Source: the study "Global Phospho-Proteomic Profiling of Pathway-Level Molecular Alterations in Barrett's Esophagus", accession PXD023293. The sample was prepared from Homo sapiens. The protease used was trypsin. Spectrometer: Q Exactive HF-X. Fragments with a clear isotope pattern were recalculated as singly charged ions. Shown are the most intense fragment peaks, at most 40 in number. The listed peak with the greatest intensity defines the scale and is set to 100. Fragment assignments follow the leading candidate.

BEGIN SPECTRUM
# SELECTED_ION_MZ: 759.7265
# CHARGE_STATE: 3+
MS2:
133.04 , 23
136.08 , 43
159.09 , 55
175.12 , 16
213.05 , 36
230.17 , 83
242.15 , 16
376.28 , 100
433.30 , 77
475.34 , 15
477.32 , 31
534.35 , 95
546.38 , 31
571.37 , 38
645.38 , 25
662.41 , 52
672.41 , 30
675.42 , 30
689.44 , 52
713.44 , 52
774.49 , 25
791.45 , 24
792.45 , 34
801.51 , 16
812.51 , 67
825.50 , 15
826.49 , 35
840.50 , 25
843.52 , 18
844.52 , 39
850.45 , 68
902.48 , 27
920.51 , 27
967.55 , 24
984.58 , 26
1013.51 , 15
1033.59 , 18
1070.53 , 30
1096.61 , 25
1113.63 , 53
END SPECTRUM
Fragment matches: 376.28 [y1] | 433.30 [y2] | 546.38 [y3] | 675.42 [y4] | 774.49 [y5] | 850.45 [b6] | 1013.51 [b7] | 1070.53 [b8] | 133.04 [imm. C(cam)] | 136.08 [imm. Y] | 230.17 [intact tag]
Match: (tmt)-ISFGTDYGC(cam)C(cam)IVELGK(tmt) - almost certain, 99%
Chemical formula: C95[13C]8H163N21[15N]2O30S2 | Precursor mass error: -0.4 ppm | Matched intensity: 35% | Bond coverage: 8 of 15 | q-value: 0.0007 | Source protein: Exosome complex component RRP45 (EXOSC9, Q06265) | Order taken from the database: I1-D6, C9-I11